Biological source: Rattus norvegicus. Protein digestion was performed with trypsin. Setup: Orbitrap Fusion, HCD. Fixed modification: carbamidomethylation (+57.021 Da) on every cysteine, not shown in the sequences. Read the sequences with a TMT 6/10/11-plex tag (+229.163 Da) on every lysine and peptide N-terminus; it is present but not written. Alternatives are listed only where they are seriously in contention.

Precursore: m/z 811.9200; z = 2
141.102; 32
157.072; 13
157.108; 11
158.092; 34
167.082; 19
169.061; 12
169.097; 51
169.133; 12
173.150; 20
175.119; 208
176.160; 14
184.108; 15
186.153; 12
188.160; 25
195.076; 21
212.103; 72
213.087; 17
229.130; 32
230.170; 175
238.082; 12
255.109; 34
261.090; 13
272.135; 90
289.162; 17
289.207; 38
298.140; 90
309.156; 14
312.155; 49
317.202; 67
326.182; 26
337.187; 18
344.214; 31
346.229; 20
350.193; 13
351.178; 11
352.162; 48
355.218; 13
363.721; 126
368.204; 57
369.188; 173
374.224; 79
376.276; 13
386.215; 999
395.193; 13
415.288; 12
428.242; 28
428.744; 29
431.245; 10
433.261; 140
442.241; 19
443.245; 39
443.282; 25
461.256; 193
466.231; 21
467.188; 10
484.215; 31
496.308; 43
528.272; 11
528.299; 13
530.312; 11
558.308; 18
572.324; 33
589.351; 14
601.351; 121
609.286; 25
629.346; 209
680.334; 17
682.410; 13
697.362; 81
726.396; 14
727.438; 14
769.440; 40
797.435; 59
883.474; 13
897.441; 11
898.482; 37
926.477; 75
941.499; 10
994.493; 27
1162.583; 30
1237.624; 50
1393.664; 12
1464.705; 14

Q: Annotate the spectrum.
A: 175.119 -> y1+ +R, 289.162 -> y2+ +N, 386.215 -> y3+ +P, 697.362 -> y6+ +PVD, 897.441 -> y8+ +AE, 994.493 -> y9+ +P, 1162.583 -> y11+ +PA, 317.202 -> b1+ +S, 374.224 -> b2+ +G, 461.256 -> b3+ +S, 558.308 -> b4+ +P, 629.346 -> b5+ +A, 726.396 -> b6+ +P, 797.435 -> b7+ +A, 926.477 -> b8+ +E, 1237.624 -> b11+ +PVD, 157.108 -> y1-H2O+, 158.092 -> y1-NH3+, 272.135 -> y2-NH3+, 368.204 -> y3-H2O+, 369.188 -> y3-NH3+, 484.215 -> y4-NH3+, 680.334 -> y6-NH3+, 443.245 -> b3-H2O+, 289.207 -> a1+, 346.229 -> a2+, 433.261 -> a3+, 530.312 -> a4+, 601.351 -> a5+, 769.440 -> a7+, 898.482 -> a8+, 141.102 -> internal-PA-CO, 169.097 -> internal-PA, 184.108 -> internal-PN-CO, 212.103 -> internal-PN, 213.087 -> internal-DP, 298.140 -> internal-PAE, 312.155 -> internal-PVD, 337.187 -> internal-PAPA, 395.193 -> internal-PAEP, 466.231 -> internal-PAPAE, 609.286 -> internal-PAEPVD, 230.170 -> whole tag

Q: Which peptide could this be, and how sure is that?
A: SGSPAPAEPVDPNR
Confidence: 99%